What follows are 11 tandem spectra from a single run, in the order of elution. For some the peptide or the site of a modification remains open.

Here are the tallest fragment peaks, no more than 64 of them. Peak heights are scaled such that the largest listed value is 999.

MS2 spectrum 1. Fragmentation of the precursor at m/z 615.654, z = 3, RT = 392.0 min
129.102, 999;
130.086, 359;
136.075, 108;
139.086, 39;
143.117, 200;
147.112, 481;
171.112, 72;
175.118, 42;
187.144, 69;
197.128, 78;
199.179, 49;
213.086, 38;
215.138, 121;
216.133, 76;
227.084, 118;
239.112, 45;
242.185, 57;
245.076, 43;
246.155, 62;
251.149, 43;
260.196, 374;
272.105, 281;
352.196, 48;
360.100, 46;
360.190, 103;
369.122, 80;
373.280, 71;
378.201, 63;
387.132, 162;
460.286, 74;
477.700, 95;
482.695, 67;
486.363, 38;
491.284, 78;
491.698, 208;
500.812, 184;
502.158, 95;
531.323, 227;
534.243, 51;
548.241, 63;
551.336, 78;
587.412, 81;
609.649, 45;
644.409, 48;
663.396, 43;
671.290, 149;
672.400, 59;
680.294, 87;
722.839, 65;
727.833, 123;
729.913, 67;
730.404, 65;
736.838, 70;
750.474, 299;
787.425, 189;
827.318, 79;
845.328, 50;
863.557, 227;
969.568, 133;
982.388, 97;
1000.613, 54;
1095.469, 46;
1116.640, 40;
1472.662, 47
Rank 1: C(pyrocam)KDDELTHLYTLILK
Conf.: 75%
Ion assignments: 129.10 = y1-H2O | 130.09 = y1-NH3 | 136.08 = imm(Y) | 147.11 = y1 | 187.14 = y3^2 | 197.13 = int LT-H2O | 215.14 = int LT | 239.11 = int TH | 242.19 = y2-H2O | 245.08 = int DE | 251.15 = int HL | 260.20 = y2 | 272.11 = b2 | 352.20 = int LTH | 360.10 = int DDE | 360.19 = int LYT-H2O | 369.12 = b3-H2O | 373.28 = y3 | 378.20 = int LYT | 387.13 = b3 | 482.70 = b8-H2O^2 | 486.36 = y4 | 491.28 = int LYTL | 491.70 = b8^2 | 500.81 = y8^2 | 502.16 = b4 | 548.24 = b9^2 | 551.34 = y9^2 | 587.41 = y5 | 609.65 = p-H2O^3 | 663.40 = y11-H2O^2 | 671.29 = b11-H2O^2 | 672.40 = y11^2 | 680.29 = b11^2 | 727.83 = b12-H2O^2 | 729.91 = y12^2 | 736.84 = b12^2 | 750.47 = y6 | 787.43 = y13^2 | 827.32 = b7-H2O | 845.33 = b7 | 863.56 = y7 | 982.39 = b8 | 1000.61 = y8 | 1095.47 = b9 | 1472.66 = b12

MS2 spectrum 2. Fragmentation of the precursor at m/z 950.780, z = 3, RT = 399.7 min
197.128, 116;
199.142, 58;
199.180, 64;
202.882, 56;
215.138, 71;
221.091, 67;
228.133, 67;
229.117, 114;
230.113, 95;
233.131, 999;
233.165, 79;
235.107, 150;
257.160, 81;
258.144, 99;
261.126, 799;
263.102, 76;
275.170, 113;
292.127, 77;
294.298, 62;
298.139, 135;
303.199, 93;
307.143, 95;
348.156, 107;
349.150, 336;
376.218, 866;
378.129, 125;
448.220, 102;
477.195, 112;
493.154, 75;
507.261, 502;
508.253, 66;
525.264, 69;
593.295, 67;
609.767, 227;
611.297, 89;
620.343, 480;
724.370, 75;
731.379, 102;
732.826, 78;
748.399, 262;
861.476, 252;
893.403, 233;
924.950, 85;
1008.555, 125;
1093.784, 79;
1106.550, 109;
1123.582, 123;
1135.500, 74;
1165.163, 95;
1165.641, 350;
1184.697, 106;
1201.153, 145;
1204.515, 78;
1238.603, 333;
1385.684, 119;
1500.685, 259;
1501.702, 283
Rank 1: M(ox)LSEVDKDGSGTIDFDDFLQLMTQK at M+1
Conf.: 99%
Elemental formula: C122H193N29O45S2
Calculated mass: 2848.3147 Da
Intensity explained: 70%
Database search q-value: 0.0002
Residues whose order the peaks leave open: M1-L2, V5-G11, T12-I13, Q24-K25
Ion assignments: 197.13 = b2-CH4SO | 215.14 = int TI | 229.12 = int EV | 230.11 = int TQ | 233.13 = a2 | 235.11 = int DF-CO | 257.16 = y2-H2O | 258.14 = y2-NH3 | 261.13 = b2 | 263.10 = int DF | 275.17 = y2 | 348.16 = b3 | 376.22 = y3 | 378.13 = int DFD | 477.20 = b4 | 493.15 = int DFDD | 507.26 = y4 | 609.77 = b12-H2O^2 | 611.30 = y10-NH3^2 | 620.34 = y5 | 731.38 = y6-NH3 | 732.83 = b14^2 | 748.40 = y6 | 861.48 = y7 | 1008.56 = y8 | 1106.55 = y9-NH3 | 1123.58 = y9 | 1135.50 = b11 | 1238.60 = y10 | 1385.68 = y11 | 1500.69 = y12

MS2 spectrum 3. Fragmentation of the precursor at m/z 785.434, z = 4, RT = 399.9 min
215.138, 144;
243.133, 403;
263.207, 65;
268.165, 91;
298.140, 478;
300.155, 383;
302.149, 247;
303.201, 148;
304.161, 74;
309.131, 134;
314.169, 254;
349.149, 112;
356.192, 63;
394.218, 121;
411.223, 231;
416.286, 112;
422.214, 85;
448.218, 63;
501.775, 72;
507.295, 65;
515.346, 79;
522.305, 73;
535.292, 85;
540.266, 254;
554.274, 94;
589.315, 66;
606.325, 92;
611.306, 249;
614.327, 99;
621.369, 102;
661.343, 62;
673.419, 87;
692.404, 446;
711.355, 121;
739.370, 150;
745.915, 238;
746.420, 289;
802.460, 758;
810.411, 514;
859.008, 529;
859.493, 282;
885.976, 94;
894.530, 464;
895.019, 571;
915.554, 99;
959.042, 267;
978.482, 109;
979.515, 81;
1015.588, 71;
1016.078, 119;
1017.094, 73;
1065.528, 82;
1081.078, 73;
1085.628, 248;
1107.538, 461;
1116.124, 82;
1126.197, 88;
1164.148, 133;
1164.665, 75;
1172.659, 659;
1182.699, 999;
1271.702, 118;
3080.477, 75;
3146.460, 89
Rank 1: YKGYQVAPAELEAILNGHPAVLESAVIGVK at M+2
Conf.: 90%
Elemental formula: C144H230N36O42
Calculated mass: 3135.6968 Da
Intensity explained: 56%
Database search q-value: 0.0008
Residues whose order the peaks leave open: Y1-V6, P8-A9, N16-H18, P19-V21, S24-A25, G28-K30
Ion assignments: 268.17 = int VAP | 298.14 = int PAE | 303.20 = y3 | 309.13 = int NGH | 314.17 = int AEL | 349.15 = int GYQ | 411.22 = int PAEL | 416.29 = y4 | 422.21 = int LNGH | 448.22 = int GYQV | 515.35 = y5 | 540.27 = int PAELE | 554.27 = b10^2 | 673.42 = y7 | 739.37 = b6 | 745.92 = y15^2 | 746.42 = y15^2 13C | 802.46 = y8 | 810.41 = b7 | 859.01 = y17^2 | 894.53 = y18^2 | 915.55 = y9 | 959.04 = y19^2 | 978.48 = b9 | 1015.59 = y20^2 | 1107.54 = b10 | 1164.15 = y23^2 | 1182.70 = y12

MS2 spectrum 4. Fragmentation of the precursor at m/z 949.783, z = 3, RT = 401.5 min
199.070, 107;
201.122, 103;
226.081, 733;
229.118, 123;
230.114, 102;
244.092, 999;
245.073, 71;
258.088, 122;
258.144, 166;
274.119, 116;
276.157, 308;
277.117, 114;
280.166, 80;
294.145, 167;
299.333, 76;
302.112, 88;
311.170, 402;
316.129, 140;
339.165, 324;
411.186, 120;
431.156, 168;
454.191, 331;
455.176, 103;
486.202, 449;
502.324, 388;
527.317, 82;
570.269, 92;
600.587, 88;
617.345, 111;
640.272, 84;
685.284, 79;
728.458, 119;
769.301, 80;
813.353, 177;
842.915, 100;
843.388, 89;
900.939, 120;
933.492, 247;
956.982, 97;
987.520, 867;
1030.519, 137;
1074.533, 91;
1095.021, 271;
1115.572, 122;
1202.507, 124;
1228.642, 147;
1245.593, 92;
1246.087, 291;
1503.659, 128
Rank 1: ENIDWEFIDFGHDLQPC(cam)IDLIEK at M+1
Conf.: 99%
Elemental formula: C129H188N30O41S
Calculated mass: 2845.3269 Da
Intensity explained: 75%
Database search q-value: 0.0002
Residues whose order the peaks leave open: E1-N2, D4-W5, I8-D9, F10-H12, P16-I18, E22-K23
Ion assignments: 201.12 = int ID-CO | 226.08 = b2-H2O | 229.12 = int ID | 244.09 = b2 | 258.09 = int PC(cam) | 258.14 = y2-H2O | 274.12 = int DW-CO | 276.16 = y2 | 277.12 = int EF | 302.11 = int DW | 316.13 = int WE | 339.17 = b3-H2O | 431.16 = int DWE | 454.19 = b4-H2O | 455.18 = b4-NH3 | 486.20 = int PC(cam)ID | 502.32 = y4 | 617.35 = y5 | 640.27 = b5-H2O | 769.30 = b6-H2O | 842.92 = y14^2 | 956.98 = y16^2 | 987.52 = y8 | 1030.52 = y17^2 | 1095.02 = y18^2 | 1115.57 = y9 | 1228.64 = y10 | 1245.59 = y20^2 | 1246.09 = y20^2 13C | 1503.66 = b12

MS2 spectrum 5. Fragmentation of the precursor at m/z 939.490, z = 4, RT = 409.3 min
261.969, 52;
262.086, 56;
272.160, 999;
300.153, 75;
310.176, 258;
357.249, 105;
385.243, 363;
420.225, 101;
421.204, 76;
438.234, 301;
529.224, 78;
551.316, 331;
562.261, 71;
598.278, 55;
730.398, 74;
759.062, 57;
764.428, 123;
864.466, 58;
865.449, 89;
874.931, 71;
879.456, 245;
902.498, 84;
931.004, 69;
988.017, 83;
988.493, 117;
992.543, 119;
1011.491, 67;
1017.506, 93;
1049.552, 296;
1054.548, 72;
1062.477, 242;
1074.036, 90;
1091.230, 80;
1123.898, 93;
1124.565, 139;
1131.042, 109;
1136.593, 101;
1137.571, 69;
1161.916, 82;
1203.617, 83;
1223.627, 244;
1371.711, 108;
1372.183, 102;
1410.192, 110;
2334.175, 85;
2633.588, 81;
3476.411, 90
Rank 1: SAIIVDAENVVLTHGLTHFLDGDLSSGIDNVIQYK at M+1
Conf.: 85%
Elemental formula: C167H265N43O55
Calculated mass: 3752.9261 Da
Intensity explained: 60%
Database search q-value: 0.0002
Residues whose order the peaks leave open: S1-I3, V5-V10, V11-L24, N30-V31, Y34-K35
Ion assignments: 272.16 = b3 | 310.18 = y2 | 357.25 = a4 | 385.24 = b4 | 420.23 = y3-H2O | 421.20 = y3-NH3 | 438.23 = y3 | 551.32 = y4 | 764.43 = y6 | 879.46 = y7 | 992.54 = y8 | 1049.55 = y9 | 1123.90 = y31^3 | 1136.59 = y10 | 1137.57 = y21-H2O^2 | 1223.63 = y11 | 1371.71 = y25^2

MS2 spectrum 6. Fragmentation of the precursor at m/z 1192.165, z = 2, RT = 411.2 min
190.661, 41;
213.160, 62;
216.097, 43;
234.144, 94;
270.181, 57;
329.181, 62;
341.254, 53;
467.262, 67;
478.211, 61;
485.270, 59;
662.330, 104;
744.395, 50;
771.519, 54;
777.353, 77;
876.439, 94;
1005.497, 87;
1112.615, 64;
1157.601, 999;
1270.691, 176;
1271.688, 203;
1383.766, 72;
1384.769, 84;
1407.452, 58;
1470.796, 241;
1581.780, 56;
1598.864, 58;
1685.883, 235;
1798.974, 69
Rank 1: VIGVSQLSQSLLPAIVDLAEDSK at M+1
Conf.: 99%
Elemental formula: C105H180N26O36
Calculated mass: 2381.3054 Da
Intensity explained: 84%
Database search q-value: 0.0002
Residues whose order the peaks leave open: V1-I2, V4-Q6, P13-I15, L18-A19, E20-D21, S22-K23
Ion assignments: 213.16 = b2 | 216.10 = int SQ | 234.14 = y2 | 270.18 = b3 | 329.18 = int SQL | 478.21 = y4 | 662.33 = y6 | 777.35 = y7 | 876.44 = y8 | 1112.62 = b11 | 1157.60 = y11 | 1270.69 = y12 | 1271.69 = y12 13C | 1383.77 = y13 | 1384.77 = y13 13C | 1470.80 = y14 | 1598.86 = y15 | 1685.88 = y16 | 1798.97 = y17

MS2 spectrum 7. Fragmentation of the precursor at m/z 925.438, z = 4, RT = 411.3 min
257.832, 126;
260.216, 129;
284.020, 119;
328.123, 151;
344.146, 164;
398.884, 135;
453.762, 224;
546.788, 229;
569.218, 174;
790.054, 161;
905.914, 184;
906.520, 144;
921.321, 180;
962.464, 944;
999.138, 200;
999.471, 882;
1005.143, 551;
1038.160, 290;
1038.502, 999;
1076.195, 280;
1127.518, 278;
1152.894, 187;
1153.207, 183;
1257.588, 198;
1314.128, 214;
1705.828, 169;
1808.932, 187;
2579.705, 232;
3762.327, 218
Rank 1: NGADDLVQEELFISEDIRDAMEDADNRFTQLK at M+1
Conf.: 80%
Also possible: N(deam)GADDLVQEELFISEDIRDAMEDADNRFTQLK 10%
Deamidation and a 13C precursor both add about 1 Da.
Ion assignments (best match): 344.15 = int DDL | 453.76 = y7^2 | 546.79 = y9^2 | 569.22 = b6-NH3 | 906.52 = y7 | 962.46 = y24^3 | 1005.14 = y25^3 | 1038.16 = y26^3 | 1038.50 = y26^3 13C | 1127.52 = y19^2 | 1257.59 = y21^2 | 1314.13 = y22^2

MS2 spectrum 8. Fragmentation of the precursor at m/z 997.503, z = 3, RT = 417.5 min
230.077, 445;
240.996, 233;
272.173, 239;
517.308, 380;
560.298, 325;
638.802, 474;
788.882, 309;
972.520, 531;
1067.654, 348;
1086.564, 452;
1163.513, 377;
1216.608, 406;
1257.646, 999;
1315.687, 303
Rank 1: RFGDPDEFAQLVEAVVENPMLNGSVVR at M+2
Conf.: 60%
Ion assignments: 517.31 = y5 | 638.80 = b11^2 | 972.52 = y9 | 1086.56 = y10 | 1163.51 = b10

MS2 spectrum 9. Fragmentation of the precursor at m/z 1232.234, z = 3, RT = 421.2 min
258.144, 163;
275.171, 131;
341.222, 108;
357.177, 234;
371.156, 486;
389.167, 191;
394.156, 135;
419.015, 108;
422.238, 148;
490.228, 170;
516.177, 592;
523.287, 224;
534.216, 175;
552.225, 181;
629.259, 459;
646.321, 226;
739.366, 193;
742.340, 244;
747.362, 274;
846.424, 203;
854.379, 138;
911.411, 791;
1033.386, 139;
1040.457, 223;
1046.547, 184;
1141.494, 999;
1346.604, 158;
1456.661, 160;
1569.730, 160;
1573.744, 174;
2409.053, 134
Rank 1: SATEYPGFDTSEEGALIENLLDSITEGDSETFQK at M+1
Conf.: 90%
Elemental formula: C159H241N37O64
Calculated mass: 3692.6741 Da
Intensity explained: 58%
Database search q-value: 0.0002
Residues whose order the peaks leave open: S1-E4, P6-L20, D22-I24, S29-E30, Q33-K34
Ion assignments: 258.14 = y2-NH3 | 275.17 = y2 | 357.18 = int IEN | 371.16 = b4-H2O | 389.17 = b4 | 422.24 = y3 | 523.29 = y4 | 534.22 = b5-H2O | 552.23 = b5 | 739.37 = y6 | 854.38 = y7 | 911.41 = y8 | 1040.46 = y9 | 1141.49 = y10 | 1456.66 = y13 | 1569.73 = y14

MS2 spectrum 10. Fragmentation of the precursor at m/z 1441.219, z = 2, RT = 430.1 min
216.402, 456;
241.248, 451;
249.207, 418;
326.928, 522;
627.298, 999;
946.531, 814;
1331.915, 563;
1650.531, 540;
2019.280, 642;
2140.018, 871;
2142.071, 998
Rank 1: SPALEELPDGVFDFVDAMPFLIEATR at M+2
Conf.: 60%
Ion assignments: 627.30 = b6 | 946.53 = y8 | 2140.02 = y19

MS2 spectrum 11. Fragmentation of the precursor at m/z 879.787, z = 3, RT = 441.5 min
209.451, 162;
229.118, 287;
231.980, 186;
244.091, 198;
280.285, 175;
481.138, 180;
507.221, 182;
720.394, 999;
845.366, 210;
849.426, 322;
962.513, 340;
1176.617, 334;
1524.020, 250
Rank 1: EVMFLNELEEILDVIEPTEFVK at M+1
Conf.: 90%
Elemental formula: C121H190N24O39S
Calculated mass: 2635.3343 Da
Intensity explained: 70%
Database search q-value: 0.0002
Residues whose order the peaks leave open: E1-V2, M3-F4, L5-L12, D13-V14, P17-K22
Ion assignments: 229.12 = b2 | 244.09 = int NE | 507.22 = b4 | 720.39 = y6 | 849.43 = y7 | 962.51 = y8 | 1176.62 = y10

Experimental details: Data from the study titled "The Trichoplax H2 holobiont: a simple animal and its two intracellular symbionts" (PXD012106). Organism of origin: Trichoplax sp. H2. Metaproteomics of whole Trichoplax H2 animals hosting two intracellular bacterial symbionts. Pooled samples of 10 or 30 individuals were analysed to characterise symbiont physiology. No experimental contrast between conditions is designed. Conditions of this sample: material: whole animals. Enzymatic digestion was performed using trypsin. Precursors were fragmented using HCD; instrument: Q Exactive.